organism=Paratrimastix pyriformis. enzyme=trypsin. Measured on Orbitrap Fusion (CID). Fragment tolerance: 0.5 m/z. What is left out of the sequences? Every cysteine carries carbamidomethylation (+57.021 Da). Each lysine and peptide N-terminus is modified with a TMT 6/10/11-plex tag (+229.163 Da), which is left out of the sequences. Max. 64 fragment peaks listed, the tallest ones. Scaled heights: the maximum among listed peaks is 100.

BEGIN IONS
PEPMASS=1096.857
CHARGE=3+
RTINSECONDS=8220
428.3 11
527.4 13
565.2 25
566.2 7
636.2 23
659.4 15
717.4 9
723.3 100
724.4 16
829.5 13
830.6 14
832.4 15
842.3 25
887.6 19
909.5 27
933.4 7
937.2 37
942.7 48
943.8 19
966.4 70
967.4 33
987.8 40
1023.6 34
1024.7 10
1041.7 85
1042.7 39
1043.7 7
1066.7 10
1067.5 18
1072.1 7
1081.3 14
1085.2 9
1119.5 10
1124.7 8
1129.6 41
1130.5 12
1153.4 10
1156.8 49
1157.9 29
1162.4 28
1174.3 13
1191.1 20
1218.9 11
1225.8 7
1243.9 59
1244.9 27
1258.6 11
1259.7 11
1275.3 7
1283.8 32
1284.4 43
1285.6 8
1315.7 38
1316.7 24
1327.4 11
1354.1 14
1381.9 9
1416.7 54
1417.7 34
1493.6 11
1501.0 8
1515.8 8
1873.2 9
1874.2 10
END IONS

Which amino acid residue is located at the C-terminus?
That is arginine (R).

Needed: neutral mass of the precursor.
Applying (m/z − 1.00728) × 3 yields 3287.549 Da.

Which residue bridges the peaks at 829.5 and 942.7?
Spacing 113.2 -> leucine or isoleucine (L/I), residue mass 113.1.

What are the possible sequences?
VVVSNTLVDSPCCLVTGEYGWSANM(ox)ER
Estimated confidence: almost certain
Also possible: none

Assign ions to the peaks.
565.2: y4 | 636.2: y5 | 723.3: y6 | 909.5: y7 | 966.4: y8 | 1129.6: y9 | 1258.6: y10 | 1315.7: y11 | 1416.7: y12 | 1515.8: y13 | 1023.6: y17(2+) | 1124.7: y19(2+) | 1174.3: y20(2+) | 1381.9: y24(2+) | 428.3: b2 | 527.4: b3 | 829.5: b6 | 942.7: b7 | 1041.7: b8 | 1156.8: b9 | 1243.9: b10 | 1501.0: b12 | 887.6: b14(2+) | 1873.2: b15 | 937.2: b15(2+) | 987.8: b16(2+) | 1162.4: b19(2+) | 1283.8: b21(2+) | 1327.4: b22(2+) | 1493.6: b25(2+) | 1225.8: b10-H2O | 1153.4: b19-H2O(2+) | 566.2: y4 isotope | 724.4: y6 isotope | 943.8: b7 isotope | 967.4: y8 isotope | 1042.7: b8 isotope | 1130.5: y9 isotope | 1157.9: b9 isotope | 1244.9: b10 isotope | 1316.7: y11 isotope | 1417.7: y12 isotope | 1874.2: b15 isotope

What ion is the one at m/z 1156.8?
The peak at m/z 1156.8 belongs to b9, i.e. the first 9 residues (VVVSNTLVD), charge 1+.